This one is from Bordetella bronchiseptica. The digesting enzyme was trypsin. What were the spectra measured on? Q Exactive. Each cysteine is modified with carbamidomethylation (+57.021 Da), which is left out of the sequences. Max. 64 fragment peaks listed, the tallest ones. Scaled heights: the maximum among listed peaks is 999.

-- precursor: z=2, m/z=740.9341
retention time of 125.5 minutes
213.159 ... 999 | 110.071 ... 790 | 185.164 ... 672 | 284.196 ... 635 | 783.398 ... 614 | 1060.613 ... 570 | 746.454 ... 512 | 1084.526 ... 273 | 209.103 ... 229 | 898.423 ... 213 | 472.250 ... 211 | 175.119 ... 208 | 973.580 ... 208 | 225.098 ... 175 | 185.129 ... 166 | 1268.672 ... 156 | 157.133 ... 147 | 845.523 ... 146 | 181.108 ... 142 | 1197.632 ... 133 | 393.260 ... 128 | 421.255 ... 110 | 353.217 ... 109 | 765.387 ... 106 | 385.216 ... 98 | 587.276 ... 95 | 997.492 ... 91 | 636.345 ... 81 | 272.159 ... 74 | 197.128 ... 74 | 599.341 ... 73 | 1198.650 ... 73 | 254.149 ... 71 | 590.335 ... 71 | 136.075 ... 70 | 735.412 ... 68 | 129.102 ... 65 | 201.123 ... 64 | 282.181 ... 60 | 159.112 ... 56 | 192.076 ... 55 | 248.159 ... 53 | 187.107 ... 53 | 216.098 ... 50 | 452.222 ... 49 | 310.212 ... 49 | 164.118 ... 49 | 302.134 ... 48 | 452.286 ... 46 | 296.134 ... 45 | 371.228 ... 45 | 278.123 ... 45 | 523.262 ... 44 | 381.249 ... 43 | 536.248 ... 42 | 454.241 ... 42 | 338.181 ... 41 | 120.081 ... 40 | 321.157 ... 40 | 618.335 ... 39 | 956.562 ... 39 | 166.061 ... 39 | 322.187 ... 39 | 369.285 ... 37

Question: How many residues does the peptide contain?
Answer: Residues: 13.

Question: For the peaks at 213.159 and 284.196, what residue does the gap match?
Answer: The peaks are 71.037 apart, matching alanine (A) with residue mass 71.037.

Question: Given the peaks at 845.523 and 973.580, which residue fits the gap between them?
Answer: The separation is 128.057, consistent with glutamine (Q) at residue mass 128.059.

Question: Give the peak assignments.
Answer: 213.159 b2, 110.071 imm(H), 185.164 a2, 284.196 b3, 1060.613 y9, 746.454 y6, 209.103 internal-AH, 175.119 y1, 973.580 y8, 225.098 internal-HS, 185.129 internal-LA, 157.133 internal-LA-CO, 845.523 y7, 181.108 internal-AH-CO, 393.260 a4, 421.255 b4, 636.345 b6, 197.128 internal-VP, 599.341 y10++, 590.335 y10-H2O++, 136.075 imm(Y), 735.412 b7, 216.098 internal-SQ, 452.222 internal-HSQV, 310.212 internal-PVL, 296.134 internal-AHS, 278.123 internal-AHS-H2O, 338.181 y2, 321.157 y2-NH3, 618.335 b6-H2O, 956.562 y8-NH3, 322.187 internal-LAH

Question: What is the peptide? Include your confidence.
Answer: VLAHSQVPVLVYR
Assignment confidence: near certain, 99%
Likely interfering peptide: VLALSVDPVDSHTK/2 at m/z 740.90, with 248.159 y2, 385.216 y3, 472.250 y4, 587.276 y5, 783.398 y7, 898.423 y8, 997.492 y9, 1084.526 y10